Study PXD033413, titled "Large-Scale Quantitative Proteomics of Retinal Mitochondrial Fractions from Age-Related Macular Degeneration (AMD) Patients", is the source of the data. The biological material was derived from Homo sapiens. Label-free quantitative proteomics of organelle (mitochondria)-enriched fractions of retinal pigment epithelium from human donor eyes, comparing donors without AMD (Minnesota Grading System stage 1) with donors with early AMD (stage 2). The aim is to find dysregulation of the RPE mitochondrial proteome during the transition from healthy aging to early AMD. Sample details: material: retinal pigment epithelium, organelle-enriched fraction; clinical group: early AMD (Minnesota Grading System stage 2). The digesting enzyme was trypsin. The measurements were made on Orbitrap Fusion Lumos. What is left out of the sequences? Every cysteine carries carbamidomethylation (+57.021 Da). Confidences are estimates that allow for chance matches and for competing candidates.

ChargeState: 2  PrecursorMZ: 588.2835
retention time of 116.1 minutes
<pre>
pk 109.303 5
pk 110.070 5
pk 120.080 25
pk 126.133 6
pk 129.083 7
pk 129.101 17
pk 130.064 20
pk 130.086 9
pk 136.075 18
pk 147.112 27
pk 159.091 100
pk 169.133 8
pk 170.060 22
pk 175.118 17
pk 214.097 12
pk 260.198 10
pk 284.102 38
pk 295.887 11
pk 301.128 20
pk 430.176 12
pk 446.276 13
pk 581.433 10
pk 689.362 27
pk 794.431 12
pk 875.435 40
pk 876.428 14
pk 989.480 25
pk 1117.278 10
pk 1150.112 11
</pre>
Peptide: WNWNEWLK (confidence 99%)
Chemical formula: C58H74N14O13
Calculated mass: 1174.5560 Da
Precursor error: -3.0 ppm
Intensity explained: 59%
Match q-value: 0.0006
Order taken from the database: N4-E5
Peak identities: 129.101 = y1-H2O; 130.086 = y1-NH3; 147.112 = y1; 159.091 = imm W; 260.198 = y2; 284.102 = b2-NH3; 301.128 = b2; 446.276 = y3; 689.362 = y5; 875.435 = y6; 989.480 = y7